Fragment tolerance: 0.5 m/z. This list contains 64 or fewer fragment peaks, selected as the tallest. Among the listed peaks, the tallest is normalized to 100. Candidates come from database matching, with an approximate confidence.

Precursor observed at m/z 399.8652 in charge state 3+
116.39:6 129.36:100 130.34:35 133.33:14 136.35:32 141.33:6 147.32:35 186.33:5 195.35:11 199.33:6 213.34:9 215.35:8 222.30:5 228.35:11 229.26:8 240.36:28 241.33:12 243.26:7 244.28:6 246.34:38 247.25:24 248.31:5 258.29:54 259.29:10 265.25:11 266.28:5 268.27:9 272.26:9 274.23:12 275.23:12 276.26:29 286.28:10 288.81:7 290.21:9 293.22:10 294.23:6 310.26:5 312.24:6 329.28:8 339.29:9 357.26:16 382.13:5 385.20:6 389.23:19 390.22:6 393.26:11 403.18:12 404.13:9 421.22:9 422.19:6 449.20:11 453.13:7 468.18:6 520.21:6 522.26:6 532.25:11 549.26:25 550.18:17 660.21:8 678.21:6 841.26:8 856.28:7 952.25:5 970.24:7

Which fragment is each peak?
147.32,y1 +K
276.26,y2 +E
389.23,y3 +I
195.35,y3^2
549.26,y4 +C(+57.02)
678.21,y5 +E
841.26,y6 +Y
421.22,y6^2
228.35,b2 +VK
357.26,b3 +E
520.21,b4 +Y
129.36,y1-18
258.29,y2-18
339.29,b3-18
329.28,a3
136.35,imm(Y)
390.22,y3 13C

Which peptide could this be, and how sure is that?
1. VKEYEC(+57.02)IEK (confidence 99%)

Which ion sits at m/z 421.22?
m/z 421.22 is due to y6^2, that is, the last 6 residues (YECIEK), charge 2+.

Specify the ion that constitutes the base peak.
That's y1-18 at m/z 129.36, in other words the last residue (K), charge 1+ after loss of water.

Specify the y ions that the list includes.
y1, y2, y3, y4, y5 and y6.

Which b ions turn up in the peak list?
b2, b3 and b4.